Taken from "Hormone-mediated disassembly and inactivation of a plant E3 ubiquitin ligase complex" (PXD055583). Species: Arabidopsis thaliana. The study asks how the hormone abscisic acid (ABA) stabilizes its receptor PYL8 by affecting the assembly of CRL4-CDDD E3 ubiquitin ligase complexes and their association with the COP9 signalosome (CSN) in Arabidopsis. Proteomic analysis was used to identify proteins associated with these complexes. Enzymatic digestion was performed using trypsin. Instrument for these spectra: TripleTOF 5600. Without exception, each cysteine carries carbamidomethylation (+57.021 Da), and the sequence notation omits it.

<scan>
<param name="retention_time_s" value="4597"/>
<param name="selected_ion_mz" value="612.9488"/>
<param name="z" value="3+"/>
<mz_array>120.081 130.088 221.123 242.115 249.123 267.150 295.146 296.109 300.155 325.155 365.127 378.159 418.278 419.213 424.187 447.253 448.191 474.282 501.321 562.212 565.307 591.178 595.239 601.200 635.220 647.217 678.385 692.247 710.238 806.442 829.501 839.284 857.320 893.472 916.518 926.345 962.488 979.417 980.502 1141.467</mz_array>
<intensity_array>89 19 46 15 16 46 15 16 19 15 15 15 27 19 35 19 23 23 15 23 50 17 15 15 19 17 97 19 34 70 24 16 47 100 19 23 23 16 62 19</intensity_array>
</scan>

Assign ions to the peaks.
{"893.472": "y8", "678.385": "y6", "120.081": "imm F", "806.442": "y7", "980.502": "y9", "565.307": "y5", "857.320": "b7", "710.238": "b6", "926.345": "b8-H2O", "962.488": "y9-H2O", "130.088": "y1-NH3", "635.220": "b5-H2O", "692.247": "b6-H2O", "249.123": "b2", "365.127": "CGF internal", "378.159": "b3"}

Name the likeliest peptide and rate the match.
TFEDCGFSSQIM(ox)SAIK [99%]